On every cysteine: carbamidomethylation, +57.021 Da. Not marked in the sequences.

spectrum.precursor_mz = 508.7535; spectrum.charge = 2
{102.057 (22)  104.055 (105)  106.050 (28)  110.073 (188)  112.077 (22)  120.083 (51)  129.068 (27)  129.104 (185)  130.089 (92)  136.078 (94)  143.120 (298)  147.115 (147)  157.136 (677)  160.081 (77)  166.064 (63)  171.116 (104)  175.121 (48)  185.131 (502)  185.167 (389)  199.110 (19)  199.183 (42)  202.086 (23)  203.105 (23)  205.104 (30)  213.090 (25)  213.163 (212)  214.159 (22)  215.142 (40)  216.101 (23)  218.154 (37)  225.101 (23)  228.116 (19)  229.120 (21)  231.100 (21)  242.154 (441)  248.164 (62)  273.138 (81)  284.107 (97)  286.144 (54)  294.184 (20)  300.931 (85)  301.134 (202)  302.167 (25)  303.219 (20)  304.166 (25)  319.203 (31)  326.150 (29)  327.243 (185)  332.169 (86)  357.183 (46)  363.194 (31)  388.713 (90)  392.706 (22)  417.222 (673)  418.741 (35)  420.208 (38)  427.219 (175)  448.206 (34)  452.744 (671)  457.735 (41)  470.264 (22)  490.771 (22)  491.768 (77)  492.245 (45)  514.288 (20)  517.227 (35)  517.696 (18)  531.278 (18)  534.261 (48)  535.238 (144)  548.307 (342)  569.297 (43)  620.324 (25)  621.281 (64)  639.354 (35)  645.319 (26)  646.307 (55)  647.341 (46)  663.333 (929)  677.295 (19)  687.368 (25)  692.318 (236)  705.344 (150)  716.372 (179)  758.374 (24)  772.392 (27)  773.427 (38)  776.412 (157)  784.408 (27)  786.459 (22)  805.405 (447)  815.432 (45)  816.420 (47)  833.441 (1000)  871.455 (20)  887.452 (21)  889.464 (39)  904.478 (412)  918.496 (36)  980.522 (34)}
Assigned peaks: 110.073 = H immonium, 120.083 = F immonium, 129.104 = y1-H2O+, 130.089 = y1-NH3+, 136.078 = Y immonium, 147.115 = y1+, 218.154 = y2+, 273.138 = a2+, 301.134 = b2+, 319.203 = y3+, 420.208 = a3+, 427.219 = y7++, 448.206 = b3+, 517.227 = b4-H2O+, 535.238 = b4+, 569.297 = y5+, 716.372 = y6+
Candidate: YHFSYTAK (prob. 90%)
Modifications: none
Calculated mass: 1015.4763 Da
Explained intensity: 15%
Protein: Penicillin-binding transpeptidase domain-containing protein (CNY62_03105, A0A1D2LX13)
Protein positions: 111-118
Residues whose order the peaks leave open: none

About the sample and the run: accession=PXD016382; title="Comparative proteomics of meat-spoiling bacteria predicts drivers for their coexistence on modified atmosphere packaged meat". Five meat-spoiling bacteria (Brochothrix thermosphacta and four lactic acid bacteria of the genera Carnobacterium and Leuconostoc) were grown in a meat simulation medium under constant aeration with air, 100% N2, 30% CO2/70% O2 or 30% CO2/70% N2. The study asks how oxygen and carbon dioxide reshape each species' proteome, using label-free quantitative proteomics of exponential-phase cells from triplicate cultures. Sample conditions: material: bacterial cells; medium: meat simulation medium; time: exponential growth phase. The peptides come from proteins digested with trypsin. Instrument: Q Exactive HF-X, HCD.